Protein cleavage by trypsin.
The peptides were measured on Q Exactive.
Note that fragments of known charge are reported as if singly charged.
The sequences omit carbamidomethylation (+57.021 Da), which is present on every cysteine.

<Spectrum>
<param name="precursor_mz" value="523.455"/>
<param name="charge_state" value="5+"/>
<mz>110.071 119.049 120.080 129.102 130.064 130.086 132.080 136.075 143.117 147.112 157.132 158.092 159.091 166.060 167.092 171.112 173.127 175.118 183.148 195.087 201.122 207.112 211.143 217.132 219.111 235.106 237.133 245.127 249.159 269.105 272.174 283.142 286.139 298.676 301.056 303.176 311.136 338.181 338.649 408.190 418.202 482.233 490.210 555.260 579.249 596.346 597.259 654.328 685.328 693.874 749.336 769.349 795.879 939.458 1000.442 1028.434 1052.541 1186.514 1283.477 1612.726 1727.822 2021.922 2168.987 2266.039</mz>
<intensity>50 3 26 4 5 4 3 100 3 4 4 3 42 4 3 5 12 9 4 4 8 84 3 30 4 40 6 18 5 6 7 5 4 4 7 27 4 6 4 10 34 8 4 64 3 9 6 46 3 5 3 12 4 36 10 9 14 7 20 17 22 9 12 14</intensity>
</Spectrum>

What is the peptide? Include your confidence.
AYLPFYMHGTGHWLGLDVHDAGR
Probability correct: 99%

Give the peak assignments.
110.07 immonium H, 120.08 immonium F, 136.08 immonium Y, 143.12 internal LG-28, 158.09 y(1)-17, 159.09 immonium W, 167.09 internal HG-28, 171.11 internal LG, 175.12 y(1), 183.15 internal LP-28, 195.09 internal HG, 207.11 a(2), 211.14 internal LP, 217.13 internal PF-28, 235.11 b(2), 237.13 internal VH, 245.13 internal PF, 269.11 internal MH, 283.14 internal FY-28, 286.14 internal GLD, 303.18 y(3), 311.14 internal FY, 408.19 internal PFY, 418.20 y(4), 555.26 y(5), 654.33 y(6), 769.35 y(7), 939.46 y(9), 1052.54 y(10), 1727.82 y(16), 2021.92 y(18), 2168.99 y(19), 2266.04 y(20)

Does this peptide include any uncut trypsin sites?
Count: 0.

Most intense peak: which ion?
That's immonium Y at m/z 136.075, in other words the immonium ion of tyrosine.

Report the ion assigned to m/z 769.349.
That's y(7) at m/z 769.349, in other words the last 7 residues (DVHDAGR), charge 1+.